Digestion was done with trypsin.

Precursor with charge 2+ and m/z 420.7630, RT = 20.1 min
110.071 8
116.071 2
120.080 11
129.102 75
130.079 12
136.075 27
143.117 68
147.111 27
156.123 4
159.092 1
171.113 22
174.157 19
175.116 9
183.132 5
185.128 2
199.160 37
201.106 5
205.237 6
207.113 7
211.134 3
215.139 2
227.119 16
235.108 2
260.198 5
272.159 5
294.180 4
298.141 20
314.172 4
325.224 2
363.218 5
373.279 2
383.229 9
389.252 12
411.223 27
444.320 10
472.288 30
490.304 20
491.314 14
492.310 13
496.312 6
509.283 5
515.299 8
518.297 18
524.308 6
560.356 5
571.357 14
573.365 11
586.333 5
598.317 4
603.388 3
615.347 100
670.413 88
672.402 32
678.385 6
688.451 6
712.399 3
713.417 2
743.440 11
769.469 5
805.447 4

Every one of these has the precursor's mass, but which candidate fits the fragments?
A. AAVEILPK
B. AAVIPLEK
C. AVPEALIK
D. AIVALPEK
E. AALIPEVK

Option C. Matched b and y ion counts: 2 for A, 2 for B, 8 for C, 3 for D and 2 for E.

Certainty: secure, 99%
Annotated peaks:
m/z 129.102: y1-H2O
m/z 143.117: a2
m/z 147.111: y1
m/z 171.113: b2
m/z 260.198: y2
m/z 298.141: int(PEA)
m/z 314.172: int(EAL)
m/z 373.279: y3
m/z 411.223: int(PEAL)
m/z 444.320: y4
m/z 524.308: int(PEALI)
m/z 573.365: y5
m/z 670.413: y6
m/z 769.469: y7